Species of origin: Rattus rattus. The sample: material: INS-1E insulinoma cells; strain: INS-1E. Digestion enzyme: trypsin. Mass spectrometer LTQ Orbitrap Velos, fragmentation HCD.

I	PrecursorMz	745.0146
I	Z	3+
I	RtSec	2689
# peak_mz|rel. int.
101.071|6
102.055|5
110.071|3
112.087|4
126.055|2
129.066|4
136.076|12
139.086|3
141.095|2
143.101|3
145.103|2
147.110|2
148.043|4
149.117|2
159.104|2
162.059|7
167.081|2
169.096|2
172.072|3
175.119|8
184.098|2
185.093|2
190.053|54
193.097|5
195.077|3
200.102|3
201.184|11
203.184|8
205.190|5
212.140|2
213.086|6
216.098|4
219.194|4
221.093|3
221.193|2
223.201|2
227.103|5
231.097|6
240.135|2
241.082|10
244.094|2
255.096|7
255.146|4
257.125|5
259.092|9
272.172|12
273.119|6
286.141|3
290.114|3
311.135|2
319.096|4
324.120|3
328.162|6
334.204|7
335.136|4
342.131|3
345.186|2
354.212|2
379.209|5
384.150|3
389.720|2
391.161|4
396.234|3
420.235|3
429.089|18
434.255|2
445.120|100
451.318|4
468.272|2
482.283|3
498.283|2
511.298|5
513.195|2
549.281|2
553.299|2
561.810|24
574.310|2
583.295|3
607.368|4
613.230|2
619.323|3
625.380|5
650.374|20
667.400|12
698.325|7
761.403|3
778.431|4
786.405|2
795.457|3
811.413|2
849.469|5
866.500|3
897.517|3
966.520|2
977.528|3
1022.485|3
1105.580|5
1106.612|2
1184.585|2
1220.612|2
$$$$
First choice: (+42.01)-M(+15.99)EETNGYLDGAQAQPAARPR
Match probability: 0.90
Formula: C92H145N29O34S
Theoretical neutral mass: 2232.0229 Da
Error: -0.4 ppm
Matched intensity: 42%
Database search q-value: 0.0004
Source protein: Amino acid transporter (Slc1a4, A6JQ21)
Order taken from the database: E3-L8, G10-Q12, P15-R18
Identified fragments: 175.119 = y1, 272.172 = y2, 667.400 = y6, 334.204 = y6^2+, 795.457 = y7, 866.500 = y8, 561.810 = y11^2+, 619.323 = y12^2+, 190.053 = b1, 319.096 = b2, 255.146 = y2-NH3, 482.283 = y4-NH3, 650.374 = y6-NH3, 778.431 = y7-NH3, 389.720 = y7-NH3^2+, 849.469 = y8-NH3, 977.528 = y9-NH3, 1105.580 = y11-NH3, 1220.612 = y12-NH3, 255.096 = b2-CH4SO, 162.059 = a1, 240.135 = internal PAA, 244.094 = internal DGA, 257.125 = internal GAQ, 273.119 = internal TNG, 286.141 = internal LDG, 328.162 = internal QAQ, 335.136 = internal NGY, 396.234 = internal PAAR, 101.071 = imm. Q, 102.055 = imm. E, 112.087 = imm. R-NH3, 136.076 = imm. Y